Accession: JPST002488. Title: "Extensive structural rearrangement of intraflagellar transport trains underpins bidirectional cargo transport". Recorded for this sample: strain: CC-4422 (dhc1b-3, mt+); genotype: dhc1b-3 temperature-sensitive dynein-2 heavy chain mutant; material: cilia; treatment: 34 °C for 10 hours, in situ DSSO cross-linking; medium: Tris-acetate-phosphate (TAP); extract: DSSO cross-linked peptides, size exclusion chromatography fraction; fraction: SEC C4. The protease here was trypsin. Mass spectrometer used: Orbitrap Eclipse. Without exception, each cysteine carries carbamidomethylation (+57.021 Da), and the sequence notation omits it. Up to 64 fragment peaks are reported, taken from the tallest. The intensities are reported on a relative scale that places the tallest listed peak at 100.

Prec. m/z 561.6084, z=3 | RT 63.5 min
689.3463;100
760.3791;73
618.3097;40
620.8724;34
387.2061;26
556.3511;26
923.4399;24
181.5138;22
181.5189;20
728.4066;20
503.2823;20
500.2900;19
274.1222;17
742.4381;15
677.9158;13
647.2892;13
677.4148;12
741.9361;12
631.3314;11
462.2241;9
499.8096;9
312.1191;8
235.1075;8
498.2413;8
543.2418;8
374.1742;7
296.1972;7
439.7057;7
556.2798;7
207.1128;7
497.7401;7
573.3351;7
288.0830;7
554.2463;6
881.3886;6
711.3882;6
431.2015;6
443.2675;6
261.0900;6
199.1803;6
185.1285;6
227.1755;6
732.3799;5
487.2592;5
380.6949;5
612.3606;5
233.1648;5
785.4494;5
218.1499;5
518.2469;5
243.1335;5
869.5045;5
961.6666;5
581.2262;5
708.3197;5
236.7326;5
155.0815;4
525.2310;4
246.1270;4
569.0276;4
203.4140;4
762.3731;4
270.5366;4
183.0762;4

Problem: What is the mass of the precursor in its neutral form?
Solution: 1681.803 Da, obtained as 3 × (m/z − 1.00728).

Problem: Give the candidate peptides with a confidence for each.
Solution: LCIIMEYAADGDLAK 99%

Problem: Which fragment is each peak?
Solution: {"internal-LA": 185.13, "internal-II-CO": 199.18, "internal-YA-CO": 207.11, "y2": 218.15, "internal-II": 227.18, "internal-YA": 235.11, "a2": 246.13, "internal-ME": 261.09, "b2": 274.12, "internal-DGD": 288.08, "internal-IME": 374.17, "y8²⁺": 380.69, "b3": 387.21, "y9²⁺": 462.22, "internal-IIME": 487.26, "b4": 500.29, "y5": 503.28, "internal-CIIM": 518.25, "y6": 618.31, "b5": 631.33, "y7": 689.35, "a6": 732.38, "b6": 760.38, "b7": 923.44}

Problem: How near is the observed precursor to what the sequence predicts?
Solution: The error is -1.3 ppm, given a calculated m/z of 561.6091.

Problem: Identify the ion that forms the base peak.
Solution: For m/z 689.3463, the assignment is y7: the last 7 residues (ADGDLAK), charge 1+.

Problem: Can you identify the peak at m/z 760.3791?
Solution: The ion b6 gives the peak at m/z 760.3791; it corresponds to the first 6 residues (LCIIME), charge 1+.